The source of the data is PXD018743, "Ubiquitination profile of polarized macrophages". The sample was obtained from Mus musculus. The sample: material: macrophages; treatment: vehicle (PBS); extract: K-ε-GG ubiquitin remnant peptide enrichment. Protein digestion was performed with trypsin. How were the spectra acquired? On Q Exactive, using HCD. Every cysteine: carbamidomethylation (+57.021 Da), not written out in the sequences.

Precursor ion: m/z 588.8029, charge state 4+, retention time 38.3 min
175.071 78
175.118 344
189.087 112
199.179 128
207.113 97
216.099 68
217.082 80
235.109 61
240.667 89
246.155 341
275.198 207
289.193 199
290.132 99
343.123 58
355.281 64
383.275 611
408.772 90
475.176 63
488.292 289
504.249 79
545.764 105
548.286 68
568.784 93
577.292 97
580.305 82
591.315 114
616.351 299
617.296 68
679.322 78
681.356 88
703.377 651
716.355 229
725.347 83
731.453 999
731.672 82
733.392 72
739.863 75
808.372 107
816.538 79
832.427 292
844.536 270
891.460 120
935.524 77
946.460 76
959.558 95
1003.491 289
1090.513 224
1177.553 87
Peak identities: 175.071: internal SS, 175.118: y1, 189.087: internal SE-CO, 199.179: a2, 217.082: internal SE, 240.667: b4^2, 246.155: y2, 289.193: b5^2, 355.281: a3, 383.275: b3, 488.292: y3, 545.764: y9^2, 577.292: internal PPPGLD, 616.351: y4, 703.377: y5, 731.453: b7, 816.538: a8, 832.427: y6, 844.536: b8, 946.460: y7, 959.558: b9, 1003.491: y8, 1090.513: y9, 1177.553: y10
Possible identities:
  LLRPPPGLDSESSGNESQK(+114.04)AR | 99%
Monoisotopic mass: 2351.1829 Da
Backbone bonds with an ion: 16 of 20
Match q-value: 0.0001
Residues whose order the peaks leave open: L1-R3, P6-G7, S10-E11